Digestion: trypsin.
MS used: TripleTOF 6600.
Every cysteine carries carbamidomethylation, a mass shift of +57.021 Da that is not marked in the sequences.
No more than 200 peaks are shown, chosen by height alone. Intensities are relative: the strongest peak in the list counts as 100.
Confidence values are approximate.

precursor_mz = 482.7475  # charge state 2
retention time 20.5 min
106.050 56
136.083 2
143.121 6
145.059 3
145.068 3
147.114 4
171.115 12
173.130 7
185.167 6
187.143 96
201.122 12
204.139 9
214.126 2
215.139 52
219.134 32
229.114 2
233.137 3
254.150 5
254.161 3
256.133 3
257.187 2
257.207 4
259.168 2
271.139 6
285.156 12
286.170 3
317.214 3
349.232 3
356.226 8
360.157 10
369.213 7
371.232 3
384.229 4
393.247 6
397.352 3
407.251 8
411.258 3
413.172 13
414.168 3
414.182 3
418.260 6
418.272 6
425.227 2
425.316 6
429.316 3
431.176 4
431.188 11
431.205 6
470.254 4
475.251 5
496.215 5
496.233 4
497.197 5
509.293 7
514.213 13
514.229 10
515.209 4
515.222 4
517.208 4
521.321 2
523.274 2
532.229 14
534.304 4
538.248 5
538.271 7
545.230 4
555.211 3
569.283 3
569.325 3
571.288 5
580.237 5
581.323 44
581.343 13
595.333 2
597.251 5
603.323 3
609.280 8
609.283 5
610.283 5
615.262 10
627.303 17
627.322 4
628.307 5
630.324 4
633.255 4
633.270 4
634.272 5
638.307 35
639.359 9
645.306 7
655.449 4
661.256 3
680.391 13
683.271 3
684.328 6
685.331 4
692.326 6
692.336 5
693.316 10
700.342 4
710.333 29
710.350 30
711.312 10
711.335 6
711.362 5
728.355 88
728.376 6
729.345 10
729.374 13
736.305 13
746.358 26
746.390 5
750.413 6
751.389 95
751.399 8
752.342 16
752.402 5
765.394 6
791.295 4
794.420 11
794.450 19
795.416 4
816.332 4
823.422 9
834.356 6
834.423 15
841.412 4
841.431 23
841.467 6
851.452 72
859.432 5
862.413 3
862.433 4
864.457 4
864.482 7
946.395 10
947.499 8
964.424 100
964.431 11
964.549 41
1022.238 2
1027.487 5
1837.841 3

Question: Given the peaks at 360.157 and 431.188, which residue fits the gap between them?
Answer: The distance between the peaks is 71.031, which fits the residue mass of alanine (A), 71.037.

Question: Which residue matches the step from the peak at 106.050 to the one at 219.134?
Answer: The spacing comes out at 113.084. That corresponds to leucine or isoleucine (L/I), residue mass 113.084.

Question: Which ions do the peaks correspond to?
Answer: 106.050 is y1; 219.134 is y2; 534.304 is y5; 145.059 is b2; 360.157 is b4; 431.188 is b5; 532.229 is b6; 746.358 is b8; 201.122 is y2-H2O; 413.172 is b5-H2O; 414.168 is b5-NH3; 514.229 is b6-H2O; 515.209 is b6-NH3; 627.303 is b7-H2O; 728.355 is b8-H2O; 729.345 is b8-NH3; 841.431 is b9-H2O; 628.307 is b7-H2O M+1

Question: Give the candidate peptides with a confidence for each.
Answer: SGNTATLTIS
Probability: 0.99
Close rivals: none

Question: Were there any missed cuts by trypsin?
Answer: Zero missed sites.

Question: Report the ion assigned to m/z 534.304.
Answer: Identity of m/z 534.304: y5 - the last 5 residues (TLTIS), charge 1+.

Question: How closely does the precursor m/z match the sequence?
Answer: With a calculated m/z of 482.7509, the error comes to -7.1 ppm.

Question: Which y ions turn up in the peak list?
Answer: y1, y2 and y5.